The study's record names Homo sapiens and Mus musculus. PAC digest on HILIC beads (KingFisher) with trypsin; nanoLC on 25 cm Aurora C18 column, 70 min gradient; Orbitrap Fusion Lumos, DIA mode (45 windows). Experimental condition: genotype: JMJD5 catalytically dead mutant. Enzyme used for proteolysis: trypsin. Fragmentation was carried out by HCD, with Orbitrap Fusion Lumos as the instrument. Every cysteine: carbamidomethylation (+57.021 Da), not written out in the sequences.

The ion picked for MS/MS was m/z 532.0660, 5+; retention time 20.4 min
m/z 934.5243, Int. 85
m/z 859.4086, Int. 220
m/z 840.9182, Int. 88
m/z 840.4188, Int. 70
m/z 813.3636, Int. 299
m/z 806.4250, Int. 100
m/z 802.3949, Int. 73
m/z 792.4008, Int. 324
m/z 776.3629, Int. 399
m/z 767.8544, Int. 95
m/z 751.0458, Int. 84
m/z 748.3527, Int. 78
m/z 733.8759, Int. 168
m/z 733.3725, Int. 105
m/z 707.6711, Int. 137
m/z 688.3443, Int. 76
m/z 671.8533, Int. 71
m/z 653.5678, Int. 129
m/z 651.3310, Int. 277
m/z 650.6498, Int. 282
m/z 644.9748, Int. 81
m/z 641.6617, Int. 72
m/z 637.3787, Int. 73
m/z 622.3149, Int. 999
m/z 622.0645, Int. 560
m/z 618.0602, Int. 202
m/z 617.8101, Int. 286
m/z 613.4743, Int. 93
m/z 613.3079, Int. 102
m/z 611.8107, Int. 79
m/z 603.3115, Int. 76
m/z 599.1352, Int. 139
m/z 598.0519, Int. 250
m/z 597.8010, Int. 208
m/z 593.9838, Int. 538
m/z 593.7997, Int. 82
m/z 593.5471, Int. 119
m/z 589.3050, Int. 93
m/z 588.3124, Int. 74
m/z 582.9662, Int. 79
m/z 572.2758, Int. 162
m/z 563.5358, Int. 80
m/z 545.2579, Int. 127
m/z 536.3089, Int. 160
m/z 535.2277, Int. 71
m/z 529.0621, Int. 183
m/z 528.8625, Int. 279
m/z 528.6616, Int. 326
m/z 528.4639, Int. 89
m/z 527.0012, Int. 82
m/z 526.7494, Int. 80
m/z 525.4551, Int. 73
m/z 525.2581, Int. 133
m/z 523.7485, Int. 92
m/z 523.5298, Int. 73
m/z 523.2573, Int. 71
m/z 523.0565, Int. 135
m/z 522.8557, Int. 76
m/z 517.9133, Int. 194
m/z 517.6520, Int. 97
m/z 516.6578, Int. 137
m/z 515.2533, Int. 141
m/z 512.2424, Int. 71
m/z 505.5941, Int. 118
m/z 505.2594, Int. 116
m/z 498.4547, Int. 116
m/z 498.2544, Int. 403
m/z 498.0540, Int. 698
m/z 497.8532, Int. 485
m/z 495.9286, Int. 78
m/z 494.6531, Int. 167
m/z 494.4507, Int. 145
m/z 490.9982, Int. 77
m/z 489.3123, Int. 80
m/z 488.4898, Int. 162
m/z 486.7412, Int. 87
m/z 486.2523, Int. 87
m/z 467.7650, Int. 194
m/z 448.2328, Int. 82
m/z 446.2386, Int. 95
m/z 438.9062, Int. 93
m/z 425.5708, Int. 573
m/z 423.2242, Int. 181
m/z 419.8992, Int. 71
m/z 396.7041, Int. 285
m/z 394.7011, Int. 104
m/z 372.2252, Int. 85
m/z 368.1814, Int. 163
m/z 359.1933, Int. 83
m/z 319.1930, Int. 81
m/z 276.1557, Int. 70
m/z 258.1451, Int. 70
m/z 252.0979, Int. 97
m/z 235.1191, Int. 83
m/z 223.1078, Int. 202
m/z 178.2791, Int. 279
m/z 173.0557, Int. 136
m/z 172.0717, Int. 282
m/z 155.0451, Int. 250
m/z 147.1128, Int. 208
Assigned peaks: y1 147.1128, y2 276.1557, y3 423.2242, y4 536.3089, y5 651.3310, y6 2+ 394.7011, y8 2+ 486.7412, y9 2+ 515.2533, y10 2+ 572.2758, y14 2+ 776.3629, y14 3+ 517.9133, y15 2+ 840.4188, y20 3+ 751.0458, y22 5+ 497.8532, b2 172.0717, b14 3+ 505.2594, b20 3+ 707.6711, y2-H2O 258.1451, y14-NH3 2+ 767.8544, b2-NH3 155.0451, b3-NH3 252.0979, precursor-H2O 5+ 528.4639, precursor-NH3 5+ 528.6616, y22 5+ 13C 498.0540, y22 5+ 13C2 498.2544, y22 5+ 13C3 498.4547, b14 3+ 13C 505.5941, precursor-NH3 5+ 13C 528.8625, precursor-NH3 5+ 13C2 529.0621, y15 2+ 13C 840.9182
Candidate: GNPHTRNSIKPSSHNGPSHDIFEK (confidence 0.99)
Chemical formula: C113H174N38O37 | Calculated monoisotopic mass: 2655.2902 Da | Mass error: +1.3 ppm | Backbone bonds with an ion: 13 of 23 | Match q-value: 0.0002 | Protein match: SCL-interrupting locus protein (STIL, Q15468) | Organism: Homo sapiens | Neutral mass: 2655.294 Da | Order taken from the database: G1-N2, P3-H4, T5-I9, P11-H14, P17-S18